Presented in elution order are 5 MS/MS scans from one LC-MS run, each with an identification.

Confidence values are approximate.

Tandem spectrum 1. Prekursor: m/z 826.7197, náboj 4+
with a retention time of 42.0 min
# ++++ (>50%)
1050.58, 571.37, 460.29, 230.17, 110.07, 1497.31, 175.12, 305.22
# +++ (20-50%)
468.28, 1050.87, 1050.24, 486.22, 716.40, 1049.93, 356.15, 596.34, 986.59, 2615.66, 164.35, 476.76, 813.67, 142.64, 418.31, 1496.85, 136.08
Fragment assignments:
175.12 → y1
460.29 → y4
468.28 → b1
596.34 → b3
571.37 → b5²⁺
1496.85 → b8
356.15 → int. PEE
136.08 → imm Y
305.22 → tag ion
ID: [TMTpro]-YAGLK[TMTpro]PEELPTC[Carbamidomethyl]ESLK[TMTpro]DTIAR
Assignment confidence: high
Theoretical neutral mass: 3302.8366 Da
Precursor error: +4.0 ppm
Explained intensity: 38%
Cleavages seen: 6 of 20
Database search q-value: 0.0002
Neutral mass: 3302.850 Da

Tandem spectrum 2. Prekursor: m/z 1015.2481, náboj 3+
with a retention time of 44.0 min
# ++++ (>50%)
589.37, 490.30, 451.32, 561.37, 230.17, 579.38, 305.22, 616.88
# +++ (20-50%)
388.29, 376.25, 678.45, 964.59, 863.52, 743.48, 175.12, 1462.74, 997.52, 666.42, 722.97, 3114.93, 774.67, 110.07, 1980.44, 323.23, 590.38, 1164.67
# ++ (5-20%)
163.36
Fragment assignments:
451.32 → y1
579.38 → y2
678.45 → y3
863.52 → y5
964.59 → y6
1164.67 → y8
376.25 → b1
490.30 → b2
589.37 → b3
616.88 → b6²⁺
666.42 → b7²⁺
722.97 → b8²⁺
561.37 → a3
743.48 → int. VPNK[TMTpro]
305.22 → tag ion
ID: [TMTpro]-ANVPNK[TMTpro]VIQC[Carbamidomethyl]FAETGQVQK[TMTpro]
Assignment confidence: very high
Theoretical neutral mass: 3042.7106 Da
Precursor error: +3.9 ppm
Explained intensity: 69%
Cleavages seen: 12 of 18
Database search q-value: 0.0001
Neutral mass: 3042.722 Da

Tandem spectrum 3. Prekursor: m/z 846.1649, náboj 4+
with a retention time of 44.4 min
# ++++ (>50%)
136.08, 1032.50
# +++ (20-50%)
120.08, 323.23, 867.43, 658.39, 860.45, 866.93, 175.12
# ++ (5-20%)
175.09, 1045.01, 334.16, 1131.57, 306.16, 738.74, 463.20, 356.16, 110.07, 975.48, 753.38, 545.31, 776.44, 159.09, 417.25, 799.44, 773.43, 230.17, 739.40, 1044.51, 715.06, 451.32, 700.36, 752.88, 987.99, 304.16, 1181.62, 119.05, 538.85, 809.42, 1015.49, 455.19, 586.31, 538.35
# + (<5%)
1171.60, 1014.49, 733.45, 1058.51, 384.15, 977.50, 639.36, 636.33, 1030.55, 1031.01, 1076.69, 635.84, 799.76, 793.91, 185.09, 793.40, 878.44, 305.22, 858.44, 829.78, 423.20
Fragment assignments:
175.12 → y1
304.16 → y2
417.25 → y3
545.31 → y4
658.39 → y5
773.43 → y6
860.45 → y7
975.48 → y8
1032.50 → y9
1131.57 → y10
1181.62 → b7
752.88 → b10²⁺
809.42 → b11²⁺
866.93 → b12²⁺
1044.51 → b16²⁺
1014.49 → y9-H2O
185.09 → int. PS
356.16 → int. PSGN
423.20 → int. HGID
110.07 → imm H
120.08 → imm F
136.08 → imm Y
159.09 → imm W
305.22 → tag ion
753.38 → b10²⁺ iso1
867.43 → b12²⁺ iso1
1015.49 → y9-H2O iso1
1045.01 → b16²⁺ iso1
ID: [TMTpro]-FWEVISDEHGIDPSGNYVGDSDLQLER
Assignment confidence: very high
Theoretical neutral mass: 3380.6122 Da
Precursor error: +5.4 ppm
Explained intensity: 66%
Cleavages seen: 15 of 26
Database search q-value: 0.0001
Neutral mass: 3380.630 Da

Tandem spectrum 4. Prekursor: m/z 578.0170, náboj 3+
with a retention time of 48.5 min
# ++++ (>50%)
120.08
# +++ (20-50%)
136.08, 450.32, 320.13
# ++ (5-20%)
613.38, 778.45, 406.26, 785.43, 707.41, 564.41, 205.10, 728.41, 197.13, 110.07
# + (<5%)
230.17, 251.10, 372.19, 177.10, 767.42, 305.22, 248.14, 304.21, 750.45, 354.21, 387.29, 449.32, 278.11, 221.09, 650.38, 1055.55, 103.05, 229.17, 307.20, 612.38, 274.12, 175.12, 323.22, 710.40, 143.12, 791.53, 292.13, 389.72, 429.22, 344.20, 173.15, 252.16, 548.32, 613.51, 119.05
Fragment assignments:
564.41 → y2
791.53 → y5
406.26 → b1
650.38 → b3
707.41 → b4
778.45 → b5
1055.55 → b8
750.45 → a5
177.10 → int. FG-CO
205.10 → int. FG
221.09 → int. YG
278.11 → int. YGG
292.13 → int. GAY
120.08 → imm F
136.08 → imm Y
305.22 → tag ion
ID: [TMTpro]-TPFGAYGGLLK[TMTpro]
Assignment confidence: very high
Theoretical neutral mass: 1731.0216 Da
Precursor error: +4.3 ppm
Explained intensity: 57%
Cleavages seen: 7 of 10
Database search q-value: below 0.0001
Neutral mass: 1731.029 Da

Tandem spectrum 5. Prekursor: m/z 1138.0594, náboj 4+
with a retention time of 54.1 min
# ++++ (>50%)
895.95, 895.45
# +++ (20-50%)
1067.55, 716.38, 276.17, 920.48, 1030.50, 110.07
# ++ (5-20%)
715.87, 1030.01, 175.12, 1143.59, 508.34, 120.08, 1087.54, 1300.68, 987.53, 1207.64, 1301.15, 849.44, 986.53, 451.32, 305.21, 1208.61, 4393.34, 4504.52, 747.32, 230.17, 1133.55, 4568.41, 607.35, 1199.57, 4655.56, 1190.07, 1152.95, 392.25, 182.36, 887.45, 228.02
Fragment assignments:
175.12 → y1
276.17 → y2
986.53 → y9
715.87 → y13²⁺
895.45 → y16²⁺
1030.01 → y19²⁺
392.25 → b1
607.35 → b3
849.44 → b6
920.48 → b7
1067.55 → b8
1133.55 → precursor-H2O⁴⁺
747.32 → int. PQC[Carbamidomethyl]VFD
110.07 → imm H
120.08 → imm F
305.21 → tag ion
716.38 → y13²⁺ iso1
895.95 → y16²⁺ iso1
ID: [TMTpro]-SNTGGQAFPQC[Carbamidomethyl]VFDHWQILPGDPFDNSSRPSQVVAETR
Assignment confidence: high
Theoretical neutral mass: 4548.1841 Da
Precursor error: +5.3 ppm
Explained intensity: 69%
Cleavages seen: 11 of 37
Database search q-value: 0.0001
Neutral mass: 4548.208 Da

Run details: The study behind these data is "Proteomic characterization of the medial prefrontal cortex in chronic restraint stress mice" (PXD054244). The origin of the sample is Mus musculus. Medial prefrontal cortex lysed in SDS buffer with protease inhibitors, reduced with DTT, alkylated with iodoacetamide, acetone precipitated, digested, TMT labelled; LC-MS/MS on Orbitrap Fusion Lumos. Sample details: material: medial prefrontal cortex. Digestion protease: trypsin. Which instrument? Orbitrap Fusion Lumos.